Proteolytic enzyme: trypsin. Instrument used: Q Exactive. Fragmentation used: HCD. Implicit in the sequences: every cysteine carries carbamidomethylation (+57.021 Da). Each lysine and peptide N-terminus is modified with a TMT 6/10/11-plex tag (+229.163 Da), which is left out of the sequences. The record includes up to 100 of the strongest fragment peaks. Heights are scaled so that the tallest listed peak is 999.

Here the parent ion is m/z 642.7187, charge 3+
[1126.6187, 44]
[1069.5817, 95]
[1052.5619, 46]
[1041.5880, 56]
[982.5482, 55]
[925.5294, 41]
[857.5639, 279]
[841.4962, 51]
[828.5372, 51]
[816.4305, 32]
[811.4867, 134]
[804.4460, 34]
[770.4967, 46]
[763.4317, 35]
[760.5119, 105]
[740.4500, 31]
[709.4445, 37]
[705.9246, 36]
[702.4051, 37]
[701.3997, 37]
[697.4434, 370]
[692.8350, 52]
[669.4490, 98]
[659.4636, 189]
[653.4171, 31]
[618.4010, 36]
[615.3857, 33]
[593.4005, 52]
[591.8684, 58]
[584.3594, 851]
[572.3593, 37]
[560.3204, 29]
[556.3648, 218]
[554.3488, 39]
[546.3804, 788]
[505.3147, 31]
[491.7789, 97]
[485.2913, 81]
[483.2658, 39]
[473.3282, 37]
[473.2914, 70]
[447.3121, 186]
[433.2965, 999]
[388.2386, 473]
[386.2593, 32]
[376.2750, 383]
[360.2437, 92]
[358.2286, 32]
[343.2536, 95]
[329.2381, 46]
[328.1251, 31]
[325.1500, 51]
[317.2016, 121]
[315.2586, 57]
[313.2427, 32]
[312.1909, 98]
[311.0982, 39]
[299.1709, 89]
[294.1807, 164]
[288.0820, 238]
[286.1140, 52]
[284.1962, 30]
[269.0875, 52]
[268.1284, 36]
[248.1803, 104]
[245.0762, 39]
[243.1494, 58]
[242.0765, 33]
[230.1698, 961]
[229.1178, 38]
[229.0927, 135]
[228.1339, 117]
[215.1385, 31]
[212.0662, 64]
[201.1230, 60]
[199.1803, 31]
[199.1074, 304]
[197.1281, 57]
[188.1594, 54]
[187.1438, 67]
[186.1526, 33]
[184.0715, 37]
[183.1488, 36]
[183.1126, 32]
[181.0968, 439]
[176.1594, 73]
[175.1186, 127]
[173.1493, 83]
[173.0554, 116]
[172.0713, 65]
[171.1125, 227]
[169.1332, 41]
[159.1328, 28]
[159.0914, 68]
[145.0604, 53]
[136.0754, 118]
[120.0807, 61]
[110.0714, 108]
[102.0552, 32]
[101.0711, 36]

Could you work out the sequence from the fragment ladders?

Neutral mass 1925.134 Da (precursor m/z 642.7187, 3+).

y ions: C-terminus first, starting mass water plus a proton (19.018):
y1 376.2750: +357.2572 = K(+229.16)
y2 433.2965: +57.0215 = G
y3 546.3804: +113.0839 = L/I
y4 659.4636: +113.0832 = L/I
y5 760.5119: +101.0483 = T
y6 857.5639: +97.0520 = P
Remainder from the last y ion to MH+: 1068.58 = residues left unassigned

b ladder, read from the N-terminal end, beginning with a proton (1.007):
b1 317.2016: +316.1943 = S with the terminal +229.16
b2 388.2386: +71.0370 = A
b3 485.2913: +97.0527 = P
b4 584.3594: +99.0681 = V
b5 697.4434: +113.0840 = L/I
b6 811.4867: +114.0433 = N
b7 925.5294: +114.0427 = N
b8 982.5482: +57.0188 = G
b9 1069.5817: +87.0335 = S

Assigned peptide SAPVINNGSPTILGK, theoretical mass 1925.135 Da. Caveat: nothing in these steps tells L from I.

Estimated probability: 99%
Peak annotations:
mz,ion
376.28,y1
433.30,y2
546.38,y3
659.46,y4
760.51,y5
857.56,y6
317.20,b1
388.24,b2
485.29,b3
584.36,b4
697.44,b5
811.49,b6
925.53,b7
982.55,b8
1069.58,b9
1052.56,b9-NH3
360.24,a2
556.36,a4
669.45,a5
1041.59,a9
145.06,int. GS
169.13,int. PV-CO
171.11,int. LG
172.07,int. NG
181.10,int. PT-H2O
187.14,int. TI-CO
197.13,int. PV
199.11,int. PT
215.14,int. TI
228.13,int. IN
229.09,int. NN
284.20,int. ILG
286.11,int. NNG
294.18,int. PTI-H2O
312.19,int. PTI
230.17,intact tag